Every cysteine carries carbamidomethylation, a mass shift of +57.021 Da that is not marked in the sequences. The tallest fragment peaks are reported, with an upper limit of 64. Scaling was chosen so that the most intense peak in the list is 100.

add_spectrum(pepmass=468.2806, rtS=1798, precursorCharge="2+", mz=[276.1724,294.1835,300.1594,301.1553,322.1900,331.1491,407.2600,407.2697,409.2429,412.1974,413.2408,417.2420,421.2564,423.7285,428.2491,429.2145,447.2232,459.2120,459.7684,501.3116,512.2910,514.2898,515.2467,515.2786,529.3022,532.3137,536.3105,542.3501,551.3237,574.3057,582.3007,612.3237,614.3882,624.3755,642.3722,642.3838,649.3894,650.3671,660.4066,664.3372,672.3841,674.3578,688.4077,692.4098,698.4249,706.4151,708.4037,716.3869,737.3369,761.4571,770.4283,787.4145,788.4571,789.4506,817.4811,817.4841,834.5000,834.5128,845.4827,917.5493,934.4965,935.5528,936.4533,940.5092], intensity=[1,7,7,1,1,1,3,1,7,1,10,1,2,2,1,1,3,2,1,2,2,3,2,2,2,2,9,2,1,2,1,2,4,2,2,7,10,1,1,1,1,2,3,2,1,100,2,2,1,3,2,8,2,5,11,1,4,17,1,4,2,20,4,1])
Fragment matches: y(2)-H2O = 276.1724, y(2) = 294.1835, internal GIE = 300.1594, y(3) = 407.2697, y(7)-NH3++ = 409.2429, internal GIEL = 413.2408, internal KGIE = 428.2491, prec-NH3++ = 459.7684, b(5) = 529.3022, y(4) = 536.3105, a(6) = 614.3882, b(6)-H2O = 624.3755, b(6) = 642.3838, y(5) = 649.3894, y(6)-H2O = 688.4077, y(6) = 706.4151, a(7) = 761.4571, b(7) = 789.4506, y(7)-NH3 = 817.4811, y(7) = 834.5128
Ranked matches:
#1 TKGIELFK (99%)
Mods: none
Formula: C44H74N10O12
Precursor mass error: -2.3 ppm
Measured neutral mass: 934.547 Da

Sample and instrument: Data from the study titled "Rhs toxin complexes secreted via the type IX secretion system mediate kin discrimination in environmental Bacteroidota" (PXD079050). Material from Chryseobacterium nematophagum was analysed. Experimental condition: material: culture supernatant (secreted proteins); time: overnight culture; extract: TCA precipitation. Enzymatic digestion was performed using trypsin. For these measurements the instrument was timsTOF HT.